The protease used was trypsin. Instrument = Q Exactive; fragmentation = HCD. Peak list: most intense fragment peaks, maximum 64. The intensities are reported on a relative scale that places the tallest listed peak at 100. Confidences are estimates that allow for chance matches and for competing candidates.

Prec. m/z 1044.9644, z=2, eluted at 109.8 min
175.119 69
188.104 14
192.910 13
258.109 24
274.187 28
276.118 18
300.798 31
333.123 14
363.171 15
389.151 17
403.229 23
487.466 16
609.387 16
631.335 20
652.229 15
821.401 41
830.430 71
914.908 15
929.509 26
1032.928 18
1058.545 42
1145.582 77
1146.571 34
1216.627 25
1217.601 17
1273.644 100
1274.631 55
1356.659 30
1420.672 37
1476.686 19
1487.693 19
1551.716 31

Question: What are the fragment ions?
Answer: 175.119 (y1) | 258.109 (b3-H2O) | 274.187 (y2) | 276.118 (b3) | 389.151 (b4-H2O) | 403.229 (y3) | 631.335 (y5) | 830.430 (y7) | 929.509 (y8) | 1058.545 (y9) | 1145.582 (y10) | 1216.627 (y11) | 1273.644 (y12) | 1420.672 (y13) | 1551.716 (y14)

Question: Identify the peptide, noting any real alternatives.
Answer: TSSMMMM[Oxidation]GASEVAQEVEVR
Chance of being right: 90%

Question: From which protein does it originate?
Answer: Alpha-1-macroglobulin (A1m, Q63041), residues 724 to 742 (shared; other genes: 1).